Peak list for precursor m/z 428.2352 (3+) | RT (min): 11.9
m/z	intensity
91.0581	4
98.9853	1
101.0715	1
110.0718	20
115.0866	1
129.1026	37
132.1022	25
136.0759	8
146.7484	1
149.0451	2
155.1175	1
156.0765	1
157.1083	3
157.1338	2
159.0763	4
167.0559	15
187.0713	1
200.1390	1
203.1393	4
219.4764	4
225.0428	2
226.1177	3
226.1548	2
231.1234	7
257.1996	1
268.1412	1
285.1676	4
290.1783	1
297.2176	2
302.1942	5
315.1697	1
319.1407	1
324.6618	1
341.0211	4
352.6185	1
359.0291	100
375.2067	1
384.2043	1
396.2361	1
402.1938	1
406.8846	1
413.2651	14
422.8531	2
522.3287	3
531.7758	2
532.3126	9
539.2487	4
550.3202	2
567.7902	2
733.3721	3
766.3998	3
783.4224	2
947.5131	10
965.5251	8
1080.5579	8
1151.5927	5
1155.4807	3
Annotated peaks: 132.10 = y1+; 203.14 = y2+; 733.37 = y7+; 285.17 = b2+; 413.27 = b3+; 550.32 = b4+; 766.40 = b6+; 965.53 = b8+; 1080.56 = b9+; 1151.59 = b10+; 268.14 = b2-NH3+; 396.24 = b3-NH3+; 532.31 = b4-H2O+; 947.51 = b8-H2O+; 531.78 = b9-H2O++; 567.79 = b10-NH3++; 522.33 = a4+; 315.17 = int. DKA; 101.07 = imm(Q); 110.07 = imm(H)
Candidates:
1) RQKHTDKADAL | 99%
Molecular formula: C53H91N19O18; Matched intensity: 35%; Backbone bonds with an ion: 7 of 10; From protein: Basic leucine zipper transcriptional factor ATF-like 2 (BATF2, Q8N1L9); Precursor neutral mass: 1281.684 Da; Order not shown by the fragments: R1-Q2, T5-D6, K7-A8

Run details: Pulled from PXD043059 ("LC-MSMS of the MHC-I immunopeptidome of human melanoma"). The sample was taken from Homo sapiens. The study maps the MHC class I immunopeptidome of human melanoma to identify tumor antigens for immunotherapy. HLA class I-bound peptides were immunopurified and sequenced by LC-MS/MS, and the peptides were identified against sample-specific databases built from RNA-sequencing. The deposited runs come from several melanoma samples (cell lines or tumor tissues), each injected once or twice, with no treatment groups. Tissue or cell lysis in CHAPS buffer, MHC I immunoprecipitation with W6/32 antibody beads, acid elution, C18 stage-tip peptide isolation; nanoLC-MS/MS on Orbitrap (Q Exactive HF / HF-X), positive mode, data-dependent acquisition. Enzyme: none (no digestion step).